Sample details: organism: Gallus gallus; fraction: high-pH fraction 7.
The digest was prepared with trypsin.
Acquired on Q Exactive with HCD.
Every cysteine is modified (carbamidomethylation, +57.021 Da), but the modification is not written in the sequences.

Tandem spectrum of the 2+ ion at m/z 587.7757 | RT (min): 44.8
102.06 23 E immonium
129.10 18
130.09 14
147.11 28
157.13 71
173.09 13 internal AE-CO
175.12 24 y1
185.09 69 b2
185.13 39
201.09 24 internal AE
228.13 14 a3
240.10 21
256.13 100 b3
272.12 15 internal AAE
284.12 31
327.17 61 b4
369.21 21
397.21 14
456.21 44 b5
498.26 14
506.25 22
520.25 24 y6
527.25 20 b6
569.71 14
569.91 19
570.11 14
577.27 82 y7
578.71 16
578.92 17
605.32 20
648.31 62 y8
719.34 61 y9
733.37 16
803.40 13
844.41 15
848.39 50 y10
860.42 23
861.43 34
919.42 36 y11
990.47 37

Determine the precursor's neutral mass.
The neutral mass is 1173.537 Da, from (m/z − 1.00728) × 2.

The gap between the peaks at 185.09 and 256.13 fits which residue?
For a gap of 71.04, the match is alanine (A), with residue mass 71.04.

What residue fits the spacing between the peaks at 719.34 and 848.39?
Gap 129.05: glutamate (E), residue mass 129.04.

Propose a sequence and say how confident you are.
[+42.0106]-AAAAEAAGGGGSSR
Posterior probability: 99%
Other candidates: none